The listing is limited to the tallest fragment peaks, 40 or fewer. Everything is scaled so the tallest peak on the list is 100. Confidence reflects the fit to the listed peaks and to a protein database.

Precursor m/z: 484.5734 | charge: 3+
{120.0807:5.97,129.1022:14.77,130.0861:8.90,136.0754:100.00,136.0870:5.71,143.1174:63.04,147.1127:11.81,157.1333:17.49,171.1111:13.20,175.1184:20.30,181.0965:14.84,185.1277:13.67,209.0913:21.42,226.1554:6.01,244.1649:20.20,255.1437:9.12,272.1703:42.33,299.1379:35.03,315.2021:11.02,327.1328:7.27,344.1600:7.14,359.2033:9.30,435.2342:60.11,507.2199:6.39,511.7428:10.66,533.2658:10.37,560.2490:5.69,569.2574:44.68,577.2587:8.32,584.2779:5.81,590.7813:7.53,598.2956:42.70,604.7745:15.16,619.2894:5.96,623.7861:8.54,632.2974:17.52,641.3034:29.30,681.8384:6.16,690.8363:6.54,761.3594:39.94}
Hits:
  AVNATVISLDDAPK, carrying a calcium ion in place of two protons (+37.947 Da) at an undetermined site | toss-up
Peak assignments:
y1-H2O+ 129.1022
y1-NH3+ 130.0861
a2+ 143.1174
y1+ 147.1127
b2+ 171.1111
y2-H2O+ 226.1554
y2+ 244.1649
y3+ 315.2021
y11++ 584.2779
y12-H2O++ 632.2974
y12++ 641.3034
y13-H2O++ 681.8384
y13++ 690.8363

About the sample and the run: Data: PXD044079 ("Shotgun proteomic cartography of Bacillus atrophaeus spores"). Sample source (organism): Bacillus atrophaeus ATCC 9372. Conditions of this sample: strain: ATCC 9372; material: spores; extract: SDS-PAGE single band, trypsin digest. Enzyme: trypsin. Tandem mass spectra were obtained on Q Exactive HF.